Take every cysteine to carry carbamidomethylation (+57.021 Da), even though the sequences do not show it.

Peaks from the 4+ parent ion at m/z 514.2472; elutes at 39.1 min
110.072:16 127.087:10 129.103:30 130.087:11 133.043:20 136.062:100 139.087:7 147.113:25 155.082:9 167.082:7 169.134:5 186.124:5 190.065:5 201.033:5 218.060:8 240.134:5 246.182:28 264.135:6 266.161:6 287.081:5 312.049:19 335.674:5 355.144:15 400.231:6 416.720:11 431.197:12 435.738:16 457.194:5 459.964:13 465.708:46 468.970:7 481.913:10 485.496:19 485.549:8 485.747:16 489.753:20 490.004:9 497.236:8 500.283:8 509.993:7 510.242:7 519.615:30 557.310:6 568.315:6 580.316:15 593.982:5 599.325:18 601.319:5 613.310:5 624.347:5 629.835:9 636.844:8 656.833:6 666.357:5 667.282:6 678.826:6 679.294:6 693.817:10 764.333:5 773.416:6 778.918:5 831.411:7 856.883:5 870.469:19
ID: CGS[Phospho]LGNIHHKPGGGQVEVK (99%)
PTMs: phosphorylation on S3
Chemical formula: C83H137N28O29PS
Error: +1.6 ppm
Source protein: Microtubule-associated protein tau (MAPT, P10636)
Protein positions: 639-657
Protein's organism: Homo sapiens
Stretches of unproven order: C1-G2, G5-I7, H9-K10, G12-E17
Explained peaks: 147.113 y1; 246.182 y2; 773.416 y8; 870.469 y9; 435.738 y9 2+; 568.315 y11 2+; 636.844 y12 2+; 778.918 y15 2+; 519.615 y15 3+; 557.310 y16 3+; 218.060 b2; 129.103 y1-H2O; 130.087 y1-NH3; 287.081 b3-H3PO4; 133.043 a1; 190.065 a2; 489.753 parent-H3PO4 4+; 509.993 parent-NH3 4+; 110.072 immonium H; 490.004 parent-H3PO4 4+ isotope; 510.242 parent-NH3 4+ isotope

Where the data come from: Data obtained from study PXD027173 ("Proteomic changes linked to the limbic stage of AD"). Sample source (organism): Homo sapiens. Experimental condition: material: brain tissue, entorhinal cortex; clinical group: Alzheimer's disease (Braak stage III-IV); extract: Fe(III)-IMAC phosphopeptide enrichment. Enzyme used for proteolysis: trypsin. Precursors were fragmented using HCD; instrument: Q Exactive HF.